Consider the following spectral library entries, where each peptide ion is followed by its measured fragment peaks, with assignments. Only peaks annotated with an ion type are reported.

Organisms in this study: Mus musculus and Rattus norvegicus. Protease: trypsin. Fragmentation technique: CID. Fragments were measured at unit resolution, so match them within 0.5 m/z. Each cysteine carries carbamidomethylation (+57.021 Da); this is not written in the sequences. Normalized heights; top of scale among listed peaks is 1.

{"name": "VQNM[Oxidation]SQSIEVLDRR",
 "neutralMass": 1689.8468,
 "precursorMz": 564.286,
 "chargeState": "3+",
 "msms": [
  {"mz": 166.1, "intensity": 0.02, "label": "y2 2+"},
  {"mz": 211.1, "intensity": 0.02, "label": "b2-NH3"},
  {"mz": 228.1, "intensity": 0.04, "label": "b2"},
  {"mz": 331.1, "intensity": 0.03, "label": "y2"},
  {"mz": 494.4, "intensity": 0.03, "label": "y8 2+"},
  {"mz": 525.3, "intensity": 0.16, "label": "y13-H2O 3+"},
  {"mz": 531.3, "intensity": 0.13, "label": "y13 3+"},
  {"mz": 601.9, "intensity": 0.07, "label": "y10 2+"},
  {"mz": 675.2, "intensity": 0.11, "label": "y11 2+"},
  {"mz": 732.4, "intensity": 1.00, "label": "y12 2+"},
  {"mz": 796.4, "intensity": 0.05, "label": "y13 2+"}
]}
Confidence: 99%

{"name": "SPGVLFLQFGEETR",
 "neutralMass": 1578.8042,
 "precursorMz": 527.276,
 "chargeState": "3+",
 "msms": [
  {"mz": 242.1, "intensity": 0.06, "label": "b3"},
  {"mz": 276.1, "intensity": 0.11, "label": "y2"},
  {"mz": 341.2, "intensity": 0.05, "label": "b4"},
  {"mz": 357.6, "intensity": 0.10, "label": "b7 2+"},
  {"mz": 369.7, "intensity": 0.44, "label": "y6 2+"},
  {"mz": 405.2, "intensity": 0.19, "label": "y3"},
  {"mz": 421.8, "intensity": 0.30, "label": "b8 2+"},
  {"mz": 433.8, "intensity": 0.15, "label": "y7 2+"},
  {"mz": 454.2, "intensity": 0.15, "label": "b5"},
  {"mz": 490.4, "intensity": 0.18, "label": "y8 2+"},
  {"mz": 495.3, "intensity": 0.19, "label": "b9 2+"},
  {"mz": 534.3, "intensity": 0.15, "label": "y4"},
  {"mz": 535.3, "intensity": 0.05, "label": "y4 13C"},
  {"mz": 563.7, "intensity": 0.08, "label": "y9 2+"},
  {"mz": 573.3, "intensity": 0.08, "label": "a6 or y5-H2O"},
  {"mz": 591.3, "intensity": 1.00, "label": "y5"},
  {"mz": 592.3, "intensity": 0.18, "label": "y5 13C"},
  {"mz": 601.3, "intensity": 0.54, "label": "b6"},
  {"mz": 602.4, "intensity": 0.11, "label": "b6 13C"},
  {"mz": 714.4, "intensity": 0.34, "label": "b7"},
  {"mz": 715.4, "intensity": 0.11, "label": "b7 13C"},
  {"mz": 720.3, "intensity": 0.05, "label": "y6-H2O"},
  {"mz": 738.3, "intensity": 0.82, "label": "y6"},
  {"mz": 739.3, "intensity": 0.20, "label": "y6 13C"},
  {"mz": 842.5, "intensity": 0.68, "label": "b8"},
  {"mz": 843.5, "intensity": 0.19, "label": "b8 13C"},
  {"mz": 989.6, "intensity": 0.07, "label": "b9"},
  {"mz": 990.7, "intensity": 0.03, "label": "b9 13C"}
]}
Confidence: 99%

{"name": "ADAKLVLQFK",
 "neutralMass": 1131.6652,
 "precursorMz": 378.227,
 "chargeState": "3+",
 "msms": [
  {"mz": 129.0, "intensity": 0.03, "label": "y1-H2O"},
  {"mz": 159.1, "intensity": 0.06, "label": "a2"},
  {"mz": 187.0, "intensity": 0.10, "label": "b2"},
  {"mz": 268.1, "intensity": 0.09, "label": "y4 2+"},
  {"mz": 294.1, "intensity": 0.06, "label": "y2"},
  {"mz": 299.8, "intensity": 0.04, "label": "b6 2+"},
  {"mz": 317.8, "intensity": 0.03, "label": "y5 2+"},
  {"mz": 404.2, "intensity": 0.05, "label": "y3-H2O"},
  {"mz": 405.2, "intensity": 0.06, "label": "y3-NH3"},
  {"mz": 420.2, "intensity": 0.03, "label": "b8 2+"},
  {"mz": 422.2, "intensity": 0.15, "label": "y3"},
  {"mz": 438.4, "intensity": 0.06, "label": "y7 2+"},
  {"mz": 473.8, "intensity": 1.00, "label": "y8 2+"},
  {"mz": 481.3, "intensity": 0.03, "label": "b5-H2O"},
  {"mz": 499.2, "intensity": 0.08, "label": "b5"},
  {"mz": 500.3, "intensity": 0.02, "label": "b5 13C"},
  {"mz": 531.3, "intensity": 0.59, "label": "y9 2+"},
  {"mz": 535.3, "intensity": 0.29, "label": "y4"},
  {"mz": 536.3, "intensity": 0.02, "label": "y4 13C"},
  {"mz": 598.3, "intensity": 0.11, "label": "b6"},
  {"mz": 634.5, "intensity": 0.03, "label": "y5"},
  {"mz": 711.4, "intensity": 0.01, "label": "b7"},
  {"mz": 747.4, "intensity": 0.04, "label": "y6"}
]}
Confidence: 99%